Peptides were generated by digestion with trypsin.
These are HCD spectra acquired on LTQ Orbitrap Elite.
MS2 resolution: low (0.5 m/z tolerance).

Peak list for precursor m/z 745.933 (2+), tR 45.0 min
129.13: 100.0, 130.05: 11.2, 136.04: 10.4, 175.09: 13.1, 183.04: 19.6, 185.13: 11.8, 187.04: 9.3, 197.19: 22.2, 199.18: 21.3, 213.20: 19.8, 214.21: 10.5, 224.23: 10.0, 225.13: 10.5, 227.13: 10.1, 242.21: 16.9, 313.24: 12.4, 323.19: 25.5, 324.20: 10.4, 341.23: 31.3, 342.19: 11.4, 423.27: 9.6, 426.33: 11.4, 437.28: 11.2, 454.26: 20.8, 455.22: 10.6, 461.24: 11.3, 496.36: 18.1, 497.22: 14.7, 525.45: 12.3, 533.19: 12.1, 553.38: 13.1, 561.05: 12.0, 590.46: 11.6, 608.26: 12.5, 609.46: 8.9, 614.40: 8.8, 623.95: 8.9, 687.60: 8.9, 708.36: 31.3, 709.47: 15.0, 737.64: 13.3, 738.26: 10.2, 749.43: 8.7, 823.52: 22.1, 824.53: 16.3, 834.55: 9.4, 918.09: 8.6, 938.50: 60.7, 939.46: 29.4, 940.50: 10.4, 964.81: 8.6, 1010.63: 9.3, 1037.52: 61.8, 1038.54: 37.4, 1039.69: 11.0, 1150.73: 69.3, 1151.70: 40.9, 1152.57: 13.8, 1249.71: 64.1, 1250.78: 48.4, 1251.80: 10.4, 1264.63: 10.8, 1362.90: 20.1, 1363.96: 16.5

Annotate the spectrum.
y10 = 1150.73; y11 = 1249.71; y9 = 1037.52; y8 = 938.50; y11 13C = 1250.78; y10 13C = 1151.70; y9 13C = 1038.54; b3 = 341.23; y6 = 708.36; y8 13C = 939.46; b3-H2O = 323.19; y7 = 823.52; b4 = 454.26; y12 = 1362.90; y4 = 496.36; b2 = 242.21; y12 13C = 1363.96; y6 13C = 709.47; b5 = 553.38; y1 = 175.09; a3 = 313.24; a5 = 525.45; a4 = 426.33; b4-NH3 = 437.28; b2-NH3 = 225.13; imm. Y = 136.04; b2-H2O = 224.23

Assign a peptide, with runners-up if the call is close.
#1 KLVLVDDVIYTGR - very strong, 99%

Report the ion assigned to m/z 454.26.
The ion b4 accounts for m/z 454.26: the first 4 residues (KLVL), charge 1+.